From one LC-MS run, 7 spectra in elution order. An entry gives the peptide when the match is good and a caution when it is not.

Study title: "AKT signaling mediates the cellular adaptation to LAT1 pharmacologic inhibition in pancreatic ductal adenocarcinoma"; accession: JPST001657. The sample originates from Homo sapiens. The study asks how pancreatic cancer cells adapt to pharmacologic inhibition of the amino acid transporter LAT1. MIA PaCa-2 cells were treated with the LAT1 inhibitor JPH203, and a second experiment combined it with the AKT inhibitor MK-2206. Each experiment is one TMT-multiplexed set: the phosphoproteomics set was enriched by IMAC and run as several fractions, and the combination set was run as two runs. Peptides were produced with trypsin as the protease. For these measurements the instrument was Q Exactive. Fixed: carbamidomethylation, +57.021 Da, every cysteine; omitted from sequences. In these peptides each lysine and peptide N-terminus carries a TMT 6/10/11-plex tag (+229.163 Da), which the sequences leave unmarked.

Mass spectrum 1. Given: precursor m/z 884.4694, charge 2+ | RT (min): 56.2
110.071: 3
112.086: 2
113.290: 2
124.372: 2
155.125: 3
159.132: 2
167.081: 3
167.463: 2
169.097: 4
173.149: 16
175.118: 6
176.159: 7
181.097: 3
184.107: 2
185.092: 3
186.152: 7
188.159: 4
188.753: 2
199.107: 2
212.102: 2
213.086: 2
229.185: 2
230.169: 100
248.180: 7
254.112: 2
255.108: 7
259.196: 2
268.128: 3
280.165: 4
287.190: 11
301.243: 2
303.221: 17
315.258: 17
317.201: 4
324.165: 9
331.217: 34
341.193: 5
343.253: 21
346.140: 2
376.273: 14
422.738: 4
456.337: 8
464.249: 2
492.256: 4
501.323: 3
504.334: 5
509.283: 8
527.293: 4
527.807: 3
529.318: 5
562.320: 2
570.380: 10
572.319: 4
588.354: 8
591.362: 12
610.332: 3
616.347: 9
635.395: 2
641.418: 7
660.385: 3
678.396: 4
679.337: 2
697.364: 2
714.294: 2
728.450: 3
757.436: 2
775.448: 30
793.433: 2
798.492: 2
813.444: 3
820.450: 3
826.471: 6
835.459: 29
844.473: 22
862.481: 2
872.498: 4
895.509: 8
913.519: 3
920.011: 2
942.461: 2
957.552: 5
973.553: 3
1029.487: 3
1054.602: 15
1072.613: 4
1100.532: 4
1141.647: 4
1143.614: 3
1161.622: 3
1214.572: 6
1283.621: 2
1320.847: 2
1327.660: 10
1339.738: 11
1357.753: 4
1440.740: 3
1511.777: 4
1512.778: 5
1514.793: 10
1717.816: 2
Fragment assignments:
* 376.273 = y1
* 504.334 = y2
* 591.362 = y3
* 678.396 = y4
* 775.448 = y5
* 331.217 = b1
* 529.318 = b3
* 616.347 = b4
* 660.385 = y4-H2O
* 757.436 = y5-H2O
* 844.473 = y6-H3PO4
* 422.738 = y6-H3PO4++
* 957.552 = y7-H3PO4
* 1054.602 = y8-H3PO4
* 527.807 = y8-H3PO4++
* 1141.647 = y9-H3PO4
* 1339.738 = y11-H3PO4
* 895.509 = b7-H3PO4
* 303.221 = a1
* 501.323 = a3
* 588.354 = a4
* 230.169 = tag ion
Top candidate: TPTSPLS[Phospho]PSSQK (high, 99%)
Error: +1.2 ppm
Protein match: Centrosome-associated protein 350 (CEP350, Q5VT06)
Position in protein: 1253-1264

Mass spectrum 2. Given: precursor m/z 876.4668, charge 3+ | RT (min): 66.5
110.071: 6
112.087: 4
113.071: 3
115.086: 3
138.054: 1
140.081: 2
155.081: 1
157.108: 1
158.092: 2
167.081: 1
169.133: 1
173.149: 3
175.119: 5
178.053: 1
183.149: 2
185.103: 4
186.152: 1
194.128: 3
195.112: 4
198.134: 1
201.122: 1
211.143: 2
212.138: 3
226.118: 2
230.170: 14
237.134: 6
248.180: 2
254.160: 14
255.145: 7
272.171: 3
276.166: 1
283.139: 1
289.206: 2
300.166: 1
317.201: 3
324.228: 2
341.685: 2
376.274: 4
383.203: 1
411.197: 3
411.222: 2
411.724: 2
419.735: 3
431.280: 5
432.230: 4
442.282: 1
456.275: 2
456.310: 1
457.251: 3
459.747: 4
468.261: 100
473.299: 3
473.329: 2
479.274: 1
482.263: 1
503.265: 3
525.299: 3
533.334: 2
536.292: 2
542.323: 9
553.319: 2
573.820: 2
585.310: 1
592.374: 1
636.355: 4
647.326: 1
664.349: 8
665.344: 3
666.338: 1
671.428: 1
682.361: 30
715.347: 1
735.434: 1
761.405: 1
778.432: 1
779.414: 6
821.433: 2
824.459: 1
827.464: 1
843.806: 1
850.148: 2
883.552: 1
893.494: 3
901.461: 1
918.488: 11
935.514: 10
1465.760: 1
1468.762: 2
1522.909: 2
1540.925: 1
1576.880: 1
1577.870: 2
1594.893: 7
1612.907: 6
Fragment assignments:
* 175.119 = y1
* 272.171 = y2
* 457.251 = y4
* 585.310 = y5
* 682.361 = y6
* 341.685 = y6++
* 419.735 = y7++
* 935.514 = y8
* 468.261 = y8++
* 317.201 = b1
* 473.299 = b2
* 883.552 = b6
* 442.282 = b6++
* 157.108 = y1-H2O
* 158.092 = y1-NH3
* 254.160 = y2-H2O
* 255.145 = y2-NH3
* 383.203 = y3-NH3
* 821.433 = y7-NH3
* 411.222 = y7-NH3++
* 918.488 = y8-NH3
* 459.747 = y8-NH3++
* 456.275 = b2-NH3
* 542.323 = b3-H2O
* 533.334 = b8-H3PO4++
* 1594.893 = b13-H3PO4
* 289.206 = a1
* 843.806 = parent-H3PO4+++
* 183.149 = PL-CO internal
* 211.143 = PL internal
* 226.118 = PQ internal
* 283.139 = PQG internal
* 324.228 = PLL internal
* 411.197 = PQGQ internal
* 479.274 = PRPQ internal
* 536.292 = PRPQG internal
* 664.349 = PRPQGQ internal
* 112.087 = R-NH3 immonium
* 230.170 = tag ion
Top candidate: SRSPLLVT[Phospho]VVESDPRPQGQPR (low, 50%); else SRS[Phospho]PLLVTVVESDPRPQGQPR (low, 45%)
The site of the modification is ambiguous.
Protein match: Protein TASOR 2 (TASOR2, Q5VWN6)
Position in protein: 2035-2055

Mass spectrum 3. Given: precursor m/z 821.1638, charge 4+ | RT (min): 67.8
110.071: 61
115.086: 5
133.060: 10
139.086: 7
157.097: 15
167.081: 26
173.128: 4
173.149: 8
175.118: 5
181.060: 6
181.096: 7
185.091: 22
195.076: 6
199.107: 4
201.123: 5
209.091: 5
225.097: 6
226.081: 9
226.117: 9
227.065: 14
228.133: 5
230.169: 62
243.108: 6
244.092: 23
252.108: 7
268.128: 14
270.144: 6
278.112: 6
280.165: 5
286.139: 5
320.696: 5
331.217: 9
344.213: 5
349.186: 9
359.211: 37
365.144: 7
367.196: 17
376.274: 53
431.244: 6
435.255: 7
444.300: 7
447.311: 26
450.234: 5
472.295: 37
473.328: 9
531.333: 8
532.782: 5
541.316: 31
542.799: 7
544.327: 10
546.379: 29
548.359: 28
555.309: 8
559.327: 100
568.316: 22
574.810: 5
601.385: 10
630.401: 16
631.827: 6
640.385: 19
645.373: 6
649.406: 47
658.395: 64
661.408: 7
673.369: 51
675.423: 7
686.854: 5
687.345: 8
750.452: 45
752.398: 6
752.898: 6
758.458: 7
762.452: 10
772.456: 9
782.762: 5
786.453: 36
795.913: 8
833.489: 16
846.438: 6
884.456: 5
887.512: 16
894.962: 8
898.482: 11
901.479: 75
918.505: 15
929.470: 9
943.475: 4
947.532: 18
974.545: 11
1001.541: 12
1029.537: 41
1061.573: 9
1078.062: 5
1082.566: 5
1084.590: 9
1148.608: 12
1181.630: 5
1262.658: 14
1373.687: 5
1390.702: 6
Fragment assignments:
* 376.274 = y1
* 447.311 = y2
* 548.359 = y3
* 649.406 = y4
* 750.452 = y5
* 887.512 = y6
* 974.545 = y7
* 1061.573 = y8
* 1148.608 = y9
* 574.810 = y9++
* 1262.658 = y10
* 631.827 = y10++
* 1390.702 = y11
* 752.398 = y12++
* 795.913 = y13++
* 846.438 = y14++
* 894.962 = y15++
* 359.211 = b1
* 472.295 = b2
* 559.327 = b3
* 658.395 = b4
* 786.453 = b5
* 901.479 = b6
* 1029.537 = b7
* 435.255 = y6-H2O++
* 1373.687 = y11-NH3
* 686.854 = y11-H2O++
* 687.345 = y11-NH3++
* 929.470 = y16-H3PO4++
* 1078.062 = y19-H3PO4++
* 541.316 = b3-H2O
* 640.385 = b4-H2O
* 884.456 = b6-NH3
* 331.217 = a1
* 444.300 = a2
* 531.333 = a3
* 630.401 = a4
* 758.458 = a5
* 1001.541 = a7
* 157.097 = PS-CO internal
* 167.081 = PS-H2O internal
* 173.128 = LS-CO internal
* 181.096 = PT-H2O internal
* 185.091 = PS internal
* 199.107 = PT internal
* 201.123 = LS internal
* 225.097 = SH internal
* 226.117 = QP internal
* 228.133 = VQ internal
* 243.108 = QN internal
* 244.092 = QD internal
* 268.128 = PTS-H2O internal
* 286.139 = PTS internal
* 110.071 = H immonium
* 230.169 = tag ion
* 752.898 = y12++ 13C
Top candidate: ELSVQDQPSLS[Phospho]PTSLQNSSSHTTTAK (fairly high, 90%); else ELSVQDQPS[Phospho]LSPTSLQNSSSHTTTAK (very low, 10%)
The site of the modification is ambiguous.
Error: +0.9 ppm
Protein match: CCR4-NOT transcription complex subunit 4 (CNOT4, O95628)
Position in protein: 422-447

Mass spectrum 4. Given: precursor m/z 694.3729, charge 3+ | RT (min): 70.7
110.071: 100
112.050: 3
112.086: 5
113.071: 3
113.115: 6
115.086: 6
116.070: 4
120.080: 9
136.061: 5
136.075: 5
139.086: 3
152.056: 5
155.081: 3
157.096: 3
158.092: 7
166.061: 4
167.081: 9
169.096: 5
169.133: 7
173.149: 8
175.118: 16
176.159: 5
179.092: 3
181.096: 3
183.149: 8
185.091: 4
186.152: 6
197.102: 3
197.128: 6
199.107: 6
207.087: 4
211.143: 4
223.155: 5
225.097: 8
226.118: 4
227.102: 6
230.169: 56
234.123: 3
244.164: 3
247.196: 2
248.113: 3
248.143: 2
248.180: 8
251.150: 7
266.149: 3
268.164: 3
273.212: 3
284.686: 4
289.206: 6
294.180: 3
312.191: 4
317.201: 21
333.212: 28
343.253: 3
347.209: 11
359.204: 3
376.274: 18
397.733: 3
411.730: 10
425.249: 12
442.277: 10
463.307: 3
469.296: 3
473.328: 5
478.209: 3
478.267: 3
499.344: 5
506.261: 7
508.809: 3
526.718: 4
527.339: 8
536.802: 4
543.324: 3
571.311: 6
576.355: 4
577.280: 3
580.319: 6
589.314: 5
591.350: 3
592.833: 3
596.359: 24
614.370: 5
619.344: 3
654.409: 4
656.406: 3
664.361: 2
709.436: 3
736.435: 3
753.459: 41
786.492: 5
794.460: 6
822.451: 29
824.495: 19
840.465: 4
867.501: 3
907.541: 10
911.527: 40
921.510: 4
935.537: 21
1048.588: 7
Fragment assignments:
* 175.118 = y1
* 442.277 = y4
* 543.324 = y5
* 656.406 = y6
* 753.459 = y7
* 824.495 = y8
* 911.527 = y9
* 1048.588 = y10
* 317.201 = b1
* 527.339 = b3
* 158.092 = y1-NH3
* 425.249 = y4-NH3
* 736.435 = y7-NH3
* 596.359 = b4-H3PO4
* 822.451 = b6-H3PO4
* 935.537 = b7-H3PO4
* 536.802 = b8-H3PO4++
* 580.319 = b9-H3PO4++
* 664.361 = b11-H3PO4++
* 289.206 = a1
* 499.344 = a3
* 169.096 = AP internal
* 169.133 = PV-CO internal
* 181.096 = TP-H2O internal
* 183.149 = PI-CO internal
* 197.102 = HS-CO internal
* 197.128 = PV internal
* 199.107 = TP internal
* 207.087 = HS-H2O internal
* 211.143 = PI internal
* 223.155 = LH-CO internal
* 225.097 = HS internal
* 227.102 = PE internal
* 251.150 = LH internal
* 268.164 = PVA internal
* 294.180 = PLT-H2O internal
* 312.191 = PLT internal
* 110.071 = H immonium
* 112.086 = R-NH3 immonium
* 230.169 = tag ion
Top candidate: SPIS[Phospho]PELHSAPLTPVAR (high, 99%)
Error: +2.3 ppm
Protein match: KAT8 regulatory NSL complex subunit 1 (KANSL1, Q7Z3B3)
Position in protein: 991-1007

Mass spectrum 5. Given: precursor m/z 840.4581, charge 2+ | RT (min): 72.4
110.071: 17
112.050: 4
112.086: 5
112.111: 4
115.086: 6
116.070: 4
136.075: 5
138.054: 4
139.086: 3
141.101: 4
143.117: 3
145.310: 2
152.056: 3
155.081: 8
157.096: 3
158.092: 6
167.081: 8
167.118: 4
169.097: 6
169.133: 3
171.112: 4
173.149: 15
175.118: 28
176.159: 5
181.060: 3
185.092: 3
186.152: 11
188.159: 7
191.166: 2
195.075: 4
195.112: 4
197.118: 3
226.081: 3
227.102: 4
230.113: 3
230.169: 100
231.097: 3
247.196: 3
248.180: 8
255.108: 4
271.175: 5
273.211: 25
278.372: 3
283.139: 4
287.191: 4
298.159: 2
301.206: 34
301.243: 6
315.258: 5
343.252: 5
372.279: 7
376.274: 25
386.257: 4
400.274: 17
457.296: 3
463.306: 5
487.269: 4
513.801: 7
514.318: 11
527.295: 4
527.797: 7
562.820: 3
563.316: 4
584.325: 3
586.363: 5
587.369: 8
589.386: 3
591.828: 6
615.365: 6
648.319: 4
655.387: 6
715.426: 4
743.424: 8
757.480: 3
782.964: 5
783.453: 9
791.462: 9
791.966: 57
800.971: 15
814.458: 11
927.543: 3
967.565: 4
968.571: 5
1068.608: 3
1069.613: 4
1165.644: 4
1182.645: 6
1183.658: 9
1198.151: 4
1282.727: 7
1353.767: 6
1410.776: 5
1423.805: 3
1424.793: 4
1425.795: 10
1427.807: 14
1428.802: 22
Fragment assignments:
* 175.118 = y1
* 586.363 = y6
* 301.206 = b1
* 400.274 = b2
* 514.318 = b3
* 615.365 = b4
* 743.424 = b5
* 814.458 = b6
* 927.543 = b7
* 158.092 = y1-NH3
* 271.175 = y2-NH3
* 655.387 = y7-H3PO4
* 967.565 = y10-H3PO4
* 1068.608 = y11-H3PO4
* 1182.645 = y12-H3PO4
* 591.828 = y12-H3PO4++
* 273.211 = a1
* 372.279 = a2
* 587.369 = a4
* 715.426 = a5
* 791.462 = parent-H3PO4++
* 112.086 = R-NH3 immonium
* 230.169 = tag ion
* 968.571 = y10-H3PO4 13C
* 1069.613 = y11-H3PO4 13C
* 1183.658 = y12-H3PO4 13C
Top candidate: AVNTQALS[Phospho]GAGILR (high, 99%)
Error: +2.7 ppm
Protein match: Sorting nexin-2 (SNX2, O60749)
Position in protein: 270-283

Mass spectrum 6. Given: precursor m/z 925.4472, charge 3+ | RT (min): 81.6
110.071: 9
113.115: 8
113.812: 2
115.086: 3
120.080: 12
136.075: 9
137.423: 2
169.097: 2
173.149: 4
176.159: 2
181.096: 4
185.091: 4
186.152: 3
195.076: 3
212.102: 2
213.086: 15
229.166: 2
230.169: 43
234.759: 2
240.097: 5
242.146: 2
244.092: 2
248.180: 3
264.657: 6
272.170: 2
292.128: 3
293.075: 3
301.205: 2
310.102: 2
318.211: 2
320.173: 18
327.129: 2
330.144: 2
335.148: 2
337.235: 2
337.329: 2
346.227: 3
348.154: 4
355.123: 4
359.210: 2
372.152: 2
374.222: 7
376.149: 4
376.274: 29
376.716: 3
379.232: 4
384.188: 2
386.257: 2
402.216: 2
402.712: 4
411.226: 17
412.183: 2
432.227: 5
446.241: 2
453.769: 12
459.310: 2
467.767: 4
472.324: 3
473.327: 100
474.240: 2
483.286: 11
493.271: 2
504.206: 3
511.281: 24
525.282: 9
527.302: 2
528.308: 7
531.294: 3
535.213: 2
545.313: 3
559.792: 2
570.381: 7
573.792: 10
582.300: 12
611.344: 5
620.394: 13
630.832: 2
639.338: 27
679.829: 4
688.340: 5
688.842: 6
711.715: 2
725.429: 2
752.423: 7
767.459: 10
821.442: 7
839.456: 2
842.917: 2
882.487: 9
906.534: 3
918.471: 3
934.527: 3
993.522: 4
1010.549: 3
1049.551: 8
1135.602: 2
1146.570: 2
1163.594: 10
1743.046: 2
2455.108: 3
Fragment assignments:
* 376.274 = y1
* 473.327 = y2
* 620.394 = y3
* 767.459 = y4
* 882.487 = y5
* 1010.549 = y6
* 374.222 = b2
* 511.281 = b3
* 639.338 = b4
* 320.173 = b4++
* 752.423 = b5
* 376.716 = b5++
* 993.522 = y6-NH3
* 493.271 = b3-H2O
* 821.442 = b6-H3PO4
* 411.226 = b6-H3PO4++
* 934.527 = b7-H3PO4
* 467.767 = b7-H3PO4++
* 1049.551 = b8-H3PO4
* 525.282 = b8-H3PO4++
* 1163.594 = b9-H3PO4
* 582.300 = b9-H3PO4++
* 630.832 = b10-H3PO4++
* 688.340 = b11-H3PO4++
* 346.227 = a2
* 483.286 = a3
* 611.344 = a4
* 185.091 = PD-CO internal
* 212.102 = NP internal
* 213.086 = PD internal
* 244.092 = QD internal
* 292.128 = YQ internal
* 327.129 = DNP internal
* 372.152 = QQD internal
* 376.149 = PDY internal
* 504.206 = PDYQ internal
* 535.213 = DYQQ internal
* 110.071 = H immonium
* 120.080 = F immonium
* 136.075 = Y immonium
* 230.169 = tag ion
* 688.842 = b11-H3PO4++ 13C
Top candidate: GSHQIS[Phospho]LDNPDYQQDFFPK (high, 99%)
Error: +1.6 ppm
Protein match: Epidermal growth factor receptor (EGFR, P00533)
Position in protein: 1161-1179

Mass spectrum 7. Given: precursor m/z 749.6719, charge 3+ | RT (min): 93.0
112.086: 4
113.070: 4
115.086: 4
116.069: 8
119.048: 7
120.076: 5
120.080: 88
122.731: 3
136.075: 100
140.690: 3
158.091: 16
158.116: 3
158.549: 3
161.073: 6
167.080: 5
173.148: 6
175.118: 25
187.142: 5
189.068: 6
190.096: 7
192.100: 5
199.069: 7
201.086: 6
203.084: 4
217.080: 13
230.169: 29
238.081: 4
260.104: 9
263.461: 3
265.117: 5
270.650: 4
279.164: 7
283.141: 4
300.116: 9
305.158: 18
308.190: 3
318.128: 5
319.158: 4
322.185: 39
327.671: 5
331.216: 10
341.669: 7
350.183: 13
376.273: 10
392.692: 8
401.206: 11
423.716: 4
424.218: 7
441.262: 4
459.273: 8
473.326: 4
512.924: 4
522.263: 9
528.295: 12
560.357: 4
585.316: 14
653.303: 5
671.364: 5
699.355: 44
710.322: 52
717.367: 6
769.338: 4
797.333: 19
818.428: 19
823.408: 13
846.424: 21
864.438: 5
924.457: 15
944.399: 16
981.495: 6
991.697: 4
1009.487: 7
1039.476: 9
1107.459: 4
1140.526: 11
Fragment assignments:
* 175.118 = y1
* 322.185 = y2
* 522.263 = y4
* 653.303 = y5
* 710.322 = y6
* 823.408 = y7
* 924.457 = y8
* 1039.476 = y9
* 1140.526 = y10
* 331.216 = b1
* 459.273 = b2
* 797.333 = b5
* 944.399 = b6
* 1107.459 = b7
* 158.091 = y1-NH3
* 305.158 = y2-NH3
* 441.262 = b2-H2O
* 528.295 = b3-H3PO4
* 585.316 = b4-H3PO4
* 699.355 = b5-H3PO4
* 846.424 = b6-H3PO4
* 1009.487 = b7-H3PO4
* 769.338 = a5
* 161.073 = GM-CO internal
* 189.068 = GM internal
* 199.069 = TD-H2O internal
* 201.086 = AE internal
* 203.084 = MA internal
* 217.080 = TD internal
* 260.104 = GMA internal
* 265.117 = YT internal
* 300.116 = TDT-H2O internal
* 318.128 = TDT internal
* 112.086 = R-NH3 immonium
* 120.080 = F immonium
* 136.075 = Y immonium
* 230.169 = tag ion
Top candidate: TQS[Phospho]GNFYTDTLGMAEFR (high, 99%)
Error: +0.9 ppm
Protein match: Liprin-beta-2 (PPFIBP2, Q8ND30)
Position in protein: 510-526